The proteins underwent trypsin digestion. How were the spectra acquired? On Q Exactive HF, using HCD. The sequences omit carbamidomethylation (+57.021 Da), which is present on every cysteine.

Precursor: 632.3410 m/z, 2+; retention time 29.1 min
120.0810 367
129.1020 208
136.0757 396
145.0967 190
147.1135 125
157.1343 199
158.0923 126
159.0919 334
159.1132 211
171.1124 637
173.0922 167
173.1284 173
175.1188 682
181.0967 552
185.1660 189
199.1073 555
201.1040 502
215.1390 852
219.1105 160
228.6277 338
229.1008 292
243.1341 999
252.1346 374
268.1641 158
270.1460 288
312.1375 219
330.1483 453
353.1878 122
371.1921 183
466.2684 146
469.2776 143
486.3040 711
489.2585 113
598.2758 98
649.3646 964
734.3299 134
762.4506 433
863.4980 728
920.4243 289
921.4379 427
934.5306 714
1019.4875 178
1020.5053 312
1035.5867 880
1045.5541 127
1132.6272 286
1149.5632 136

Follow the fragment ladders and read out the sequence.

With m/z 632.3410 and charge 2+, the precursor has a neutral mass of 1262.667 Da.

y series, read from the C-terminus, beginning at water plus a proton (19.018):
y1 175.1188: +156.1010 = R
y(n) 486.3040: +311.1852 = an open gap
y(n) 649.3646: +163.0606 = Y
y(n) 762.4506: +113.0860 = L/I
y(n) 863.4980: +101.0474 = T
y(n) 934.5306: +71.0326 = A
y(n) 1035.5867: +101.0561 = T
y(n) 1132.6272: +97.0405 = P
The gap from the last y ion to the whole peptide (MH+) is 131.05, which corresponds to M

The b ions, taken from the N-terminus, build up from a proton (1.007):
b2 229.1008: +228.0935 = possibly D + L/I, or E + V, or M + P, or N + N
b3 330.1483: +101.0475 = T

Sequence with mass gaps: MPTATLY(311.1852 Da)R. Each L may be isoleucine.

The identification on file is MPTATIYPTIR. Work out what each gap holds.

311.1852 Da is PTI, whose residues add up to 311.185.
Calculated mass 1262.669 Da; observed 1262.667 Da.

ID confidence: 99%
Identified fragments: Imm-Y = 136.0757, internal-TA-CO = 145.0967, y1-NH3 = 158.0923, internal-PT-CO = 171.1124, internal-TA = 173.0922, y1 = 175.1188, internal-PT-H2O = 181.0967, internal-PT = 199.1073, a2 = 201.1040, internal-TI = 215.1390, b2 = 229.1008, internal-PTA-H2O = 252.1346, internal-PTA = 270.1460, b3-H2O = 312.1375, b3 = 330.1483, internal-PTAT = 371.1921, y4-NH3 = 469.2776, y4 = 486.3040, y5 = 649.3646, y6 = 762.4506, y7 = 863.4980, y8 = 934.5306, y9 = 1035.5867, y10 = 1132.6272